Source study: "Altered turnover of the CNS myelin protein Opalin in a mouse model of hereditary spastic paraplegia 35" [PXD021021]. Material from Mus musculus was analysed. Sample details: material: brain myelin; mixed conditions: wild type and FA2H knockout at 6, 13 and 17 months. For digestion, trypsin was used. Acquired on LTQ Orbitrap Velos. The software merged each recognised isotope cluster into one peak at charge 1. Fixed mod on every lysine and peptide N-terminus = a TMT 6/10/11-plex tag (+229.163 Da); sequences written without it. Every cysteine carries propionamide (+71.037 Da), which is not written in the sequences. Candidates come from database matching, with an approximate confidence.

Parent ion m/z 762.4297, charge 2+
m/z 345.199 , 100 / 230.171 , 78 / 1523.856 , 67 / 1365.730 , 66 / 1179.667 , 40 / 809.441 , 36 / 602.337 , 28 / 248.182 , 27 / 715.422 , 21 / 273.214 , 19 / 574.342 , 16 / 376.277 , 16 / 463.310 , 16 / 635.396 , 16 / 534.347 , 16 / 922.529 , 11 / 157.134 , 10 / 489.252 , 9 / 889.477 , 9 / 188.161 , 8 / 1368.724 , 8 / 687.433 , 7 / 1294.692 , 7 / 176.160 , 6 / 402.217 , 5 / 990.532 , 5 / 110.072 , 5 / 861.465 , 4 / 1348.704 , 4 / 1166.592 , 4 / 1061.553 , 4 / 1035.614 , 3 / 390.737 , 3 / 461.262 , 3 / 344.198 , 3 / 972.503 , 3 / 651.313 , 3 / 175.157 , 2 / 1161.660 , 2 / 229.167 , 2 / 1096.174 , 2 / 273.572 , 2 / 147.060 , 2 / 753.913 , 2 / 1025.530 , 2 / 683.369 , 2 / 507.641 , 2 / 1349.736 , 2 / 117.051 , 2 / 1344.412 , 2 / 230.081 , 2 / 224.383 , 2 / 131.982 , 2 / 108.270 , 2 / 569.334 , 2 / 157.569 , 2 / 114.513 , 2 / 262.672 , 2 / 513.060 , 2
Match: N[+0.9840]GSLICTASK
Reliability: 0.99
Other possibilities: none in contention
Modifications: deamidation on N1; Error: +1.2 ppm; Explained intensity: 69%; Bonds covered: 9 of 9; From protein: Coronin-1C (Coro1c, Q9WUM4); Organism: Mus musculus; Measured neutral mass: 1522.845 Da; Stretches of unproven order: none
Ions assigned: y1 +K = 376.277 | y2 +S = 463.310 | y3 +A = 534.347 | y4 +T = 635.396 | y5 +C = 809.441 | y6 +I = 922.529 | y7 +L = 1035.614 | y9 +GS = 1179.667 | b1 +N[+0.9840] = 345.199 | b2 +G = 402.217 | b3 +S = 489.252 | b4 +L = 602.337 | b5 +I = 715.422 | b6 +C = 889.477 | b8 +TA = 1061.553 | y9-H2O = 1161.660 | b7-H2O = 972.503 | a3 = 461.262 | a4 = 574.342 | precursor-NH3 2+ = 753.913 | precursor = 1523.856 | cleaved tag = 230.171